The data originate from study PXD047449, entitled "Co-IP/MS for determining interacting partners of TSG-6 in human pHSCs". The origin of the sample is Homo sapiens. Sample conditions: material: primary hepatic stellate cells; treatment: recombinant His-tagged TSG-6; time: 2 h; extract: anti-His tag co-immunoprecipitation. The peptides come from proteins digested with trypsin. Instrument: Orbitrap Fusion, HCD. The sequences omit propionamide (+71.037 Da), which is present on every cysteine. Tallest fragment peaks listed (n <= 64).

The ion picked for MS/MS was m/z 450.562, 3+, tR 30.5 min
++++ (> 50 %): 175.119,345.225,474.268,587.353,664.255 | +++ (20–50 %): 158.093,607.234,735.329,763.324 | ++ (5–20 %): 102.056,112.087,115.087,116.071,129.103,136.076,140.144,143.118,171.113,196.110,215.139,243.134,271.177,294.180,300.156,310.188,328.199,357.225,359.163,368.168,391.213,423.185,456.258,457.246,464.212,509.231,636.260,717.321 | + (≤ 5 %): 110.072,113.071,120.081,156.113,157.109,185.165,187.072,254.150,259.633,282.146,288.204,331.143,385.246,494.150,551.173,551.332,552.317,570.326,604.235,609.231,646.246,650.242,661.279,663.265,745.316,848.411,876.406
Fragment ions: 175.119 y1 +R; 345.225 y3 +VA; 474.268 y4 +E; 587.353 y5 +I; 294.180 y5^2; 664.255 b6; 763.324 b7 +V; 876.406 b8 +I; 157.109 y1-18; 158.093 y1-17; 328.199 y3-17; 456.258 y4-18; 457.246 y4-17; 570.326 y5-17; 646.246 b6-18; 745.316 b7-18; 636.260 a6; 735.329 a7; 143.118 int VA-28; 171.113 int VA; 215.139 int IE-28; 243.134 int IE; 282.146 int EVA-18; 300.156 int EVA; 102.056 E immonium; 112.087 R-17 immonium; 120.081 F immonium
Ranking:
#1 TDQGFDVIEVAR, 90%
Mods: none | Chemical formula: C58H92N16O21 | Share of listed intensity explained: 75% | Bonds covered: 5 of 11 | Neutral mass: 1348.664 Da | Termini: one end was not made by the enzyme | Order not fixed by the main ion series: T1-D6, V10-A11